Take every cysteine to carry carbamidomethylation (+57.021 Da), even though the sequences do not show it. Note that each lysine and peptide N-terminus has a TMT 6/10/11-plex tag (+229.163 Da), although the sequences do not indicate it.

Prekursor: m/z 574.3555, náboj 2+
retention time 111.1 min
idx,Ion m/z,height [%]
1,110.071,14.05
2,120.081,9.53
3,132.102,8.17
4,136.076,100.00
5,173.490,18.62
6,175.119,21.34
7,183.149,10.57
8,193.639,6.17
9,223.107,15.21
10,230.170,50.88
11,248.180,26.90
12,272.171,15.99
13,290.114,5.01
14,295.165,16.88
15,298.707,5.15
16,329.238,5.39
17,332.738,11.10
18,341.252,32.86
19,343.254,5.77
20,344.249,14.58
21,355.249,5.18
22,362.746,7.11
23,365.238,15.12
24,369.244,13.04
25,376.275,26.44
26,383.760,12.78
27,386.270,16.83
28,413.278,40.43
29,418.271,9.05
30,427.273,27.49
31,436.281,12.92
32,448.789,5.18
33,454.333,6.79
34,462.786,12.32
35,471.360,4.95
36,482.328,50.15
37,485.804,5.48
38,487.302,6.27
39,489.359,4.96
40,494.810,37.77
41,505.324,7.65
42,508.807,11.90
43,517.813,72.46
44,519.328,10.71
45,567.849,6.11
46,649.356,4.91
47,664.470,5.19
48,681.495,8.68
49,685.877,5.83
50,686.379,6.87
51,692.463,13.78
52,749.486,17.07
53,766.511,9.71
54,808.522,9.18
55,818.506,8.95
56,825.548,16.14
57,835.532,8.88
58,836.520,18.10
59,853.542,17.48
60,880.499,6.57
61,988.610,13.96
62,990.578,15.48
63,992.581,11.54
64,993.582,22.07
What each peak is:
imm Y	136.08
tag ion	230.17
b2-NH3	482.33
b6^2	427.27
b6-NH3	836.52
b6	853.54
b5-NH3	749.49
y2	295.17
b1	386.27
a6	825.55
b4-NH3	692.46
b5^2	383.76
b7^2	508.81
b5	766.51
b6-H2O^2	418.27
b6-H2O	835.53
y1	132.10
b4^2	355.25
a2	471.36
y6	649.36
Proposed sequence: RLPIGSYI - 0.99
Modified residues: only the fixed ones; Elemental formula: C51[13C]4H91N12[15N]O13; Calculated monoisotopic mass: 1146.6964 Da; Precursor error: +0.1 ppm; Explained intensity: 40%; Bond coverage: 6 of 7; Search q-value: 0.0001; From protein: Mimecan (OGN, A0A8D0X3E2); Organism: Sus scrofa

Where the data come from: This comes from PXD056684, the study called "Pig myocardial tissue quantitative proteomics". The biological material was derived from Sus scrofa domesticus. Myocardial proteins were digested with trypsin on 30K filters and labelled with TMT10plex. Peptides were separated on a 50 cm C18 nano-column with a 300 min gradient and analysed on an Orbitrap Fusion by DDA with HCD fragmentation. Digestion of the proteins employed trypsin. Fragmentation was carried out by HCD, with Orbitrap Fusion as the instrument.